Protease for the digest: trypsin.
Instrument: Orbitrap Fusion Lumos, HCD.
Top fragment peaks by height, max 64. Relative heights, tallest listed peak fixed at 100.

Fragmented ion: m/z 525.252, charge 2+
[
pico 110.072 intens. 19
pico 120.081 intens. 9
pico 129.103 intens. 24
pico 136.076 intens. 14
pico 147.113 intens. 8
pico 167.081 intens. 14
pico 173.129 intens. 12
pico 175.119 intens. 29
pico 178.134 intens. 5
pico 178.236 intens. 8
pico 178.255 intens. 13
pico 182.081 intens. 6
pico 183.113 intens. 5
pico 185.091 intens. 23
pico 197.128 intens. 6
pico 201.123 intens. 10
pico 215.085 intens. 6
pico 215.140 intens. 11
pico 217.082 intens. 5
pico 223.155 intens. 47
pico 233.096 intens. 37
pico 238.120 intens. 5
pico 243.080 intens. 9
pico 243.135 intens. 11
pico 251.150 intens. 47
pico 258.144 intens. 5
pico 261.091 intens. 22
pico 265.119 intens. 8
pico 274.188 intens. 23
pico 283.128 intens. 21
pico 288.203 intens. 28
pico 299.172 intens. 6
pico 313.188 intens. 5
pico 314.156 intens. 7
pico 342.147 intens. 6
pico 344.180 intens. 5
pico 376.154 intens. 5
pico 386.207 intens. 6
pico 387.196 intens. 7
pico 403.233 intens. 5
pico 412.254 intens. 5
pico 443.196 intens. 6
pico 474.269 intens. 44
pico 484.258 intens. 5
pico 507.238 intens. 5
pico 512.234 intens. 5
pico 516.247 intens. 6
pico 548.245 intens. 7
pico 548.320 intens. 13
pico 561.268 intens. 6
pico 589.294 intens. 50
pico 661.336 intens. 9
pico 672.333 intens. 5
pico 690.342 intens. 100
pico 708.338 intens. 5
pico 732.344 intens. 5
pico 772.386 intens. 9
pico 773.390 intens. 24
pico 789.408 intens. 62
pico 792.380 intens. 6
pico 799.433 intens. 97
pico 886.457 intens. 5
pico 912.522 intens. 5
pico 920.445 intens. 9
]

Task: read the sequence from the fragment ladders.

The neutral mass calculated from the precursor m/z 525.252 and charge 2+ is 1048.489 Da.

y ladder (C-terminus first), start = water + proton (19.018):
y1 175.119: +156.101 = R
y2 274.188: +99.069 = V
y3 403.233: +129.045 = E
y4 474.269: +71.036 = A
y5 589.294: +115.025 = D
y6 690.342: +101.048 = T
y7 789.408: +99.066 = V
y8 920.445: +131.037 = M
The gap from the last y ion to the whole peptide (MH+) is 129.05, which corresponds to E

The peptide EMVTDAEVR is the match, with a theoretical mass of 1048.486 Da.

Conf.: very strong
Fragment annotation: internal VT-CO = 173.129, y1 = 175.119, internal VT-H2O = 183.113, internal VT = 201.123, internal TD = 217.082, a2 = 233.096, b2-H2O = 243.080, b2 = 261.091, y2 = 274.188, b3-H2O = 342.147, y3-NH3 = 386.207, y3 = 403.233, b4-H2O = 443.196, y4 = 474.269, p-H2O++ = 516.247, y5 = 589.294, y6-H2O = 672.333, y6 = 690.342, y7-NH3 = 772.386, y7 = 789.408, y8 = 920.445